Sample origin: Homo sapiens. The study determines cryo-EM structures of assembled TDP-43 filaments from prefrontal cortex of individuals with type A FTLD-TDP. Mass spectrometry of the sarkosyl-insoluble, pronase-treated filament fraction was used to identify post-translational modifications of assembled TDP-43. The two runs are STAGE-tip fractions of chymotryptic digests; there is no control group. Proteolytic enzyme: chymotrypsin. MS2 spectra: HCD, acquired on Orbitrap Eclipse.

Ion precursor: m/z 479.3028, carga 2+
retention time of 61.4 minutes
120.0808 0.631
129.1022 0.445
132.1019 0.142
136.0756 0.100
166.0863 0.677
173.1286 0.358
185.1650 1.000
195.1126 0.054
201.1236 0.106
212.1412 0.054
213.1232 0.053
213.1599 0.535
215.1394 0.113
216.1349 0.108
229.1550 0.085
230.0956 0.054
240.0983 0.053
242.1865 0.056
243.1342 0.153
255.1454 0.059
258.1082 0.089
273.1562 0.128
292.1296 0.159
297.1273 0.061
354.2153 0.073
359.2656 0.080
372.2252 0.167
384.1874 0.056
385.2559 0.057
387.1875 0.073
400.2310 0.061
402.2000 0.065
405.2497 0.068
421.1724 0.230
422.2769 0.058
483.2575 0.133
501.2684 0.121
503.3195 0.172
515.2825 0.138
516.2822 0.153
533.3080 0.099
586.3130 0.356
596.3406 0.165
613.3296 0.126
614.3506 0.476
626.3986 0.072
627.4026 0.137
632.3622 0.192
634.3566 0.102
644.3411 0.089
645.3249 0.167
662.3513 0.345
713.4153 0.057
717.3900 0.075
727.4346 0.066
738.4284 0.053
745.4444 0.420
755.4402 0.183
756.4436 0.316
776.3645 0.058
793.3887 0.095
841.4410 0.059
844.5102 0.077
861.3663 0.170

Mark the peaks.
132.1019 y1 +L, 359.2656 y3 +KV, 503.3195 y5 +GS, 632.3622 y6 +E, 745.4444 y7 +L, 844.5102 y8 +V, 213.1599 b2 +IV, 727.4346 b7, 215.1394 y4-NH3++, 614.3506 y6-H2O, 185.1650 a2, 255.1454 internal GSK-H2O, 273.1562 internal GSK, 372.2252 internal GSKV, 387.1875 internal LEGS, 402.2000 internal EGSK

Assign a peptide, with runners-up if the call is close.
IVLEGSKVL 0.99
Likely co-fragmented peptide: KLYQEMF/2 at m/z 479.74, with 166.0863 y1, 242.1865 b2, 297.1273 y2, 405.2497 b3, 533.3080 b4, 662.3513 b5, 793.3887 b6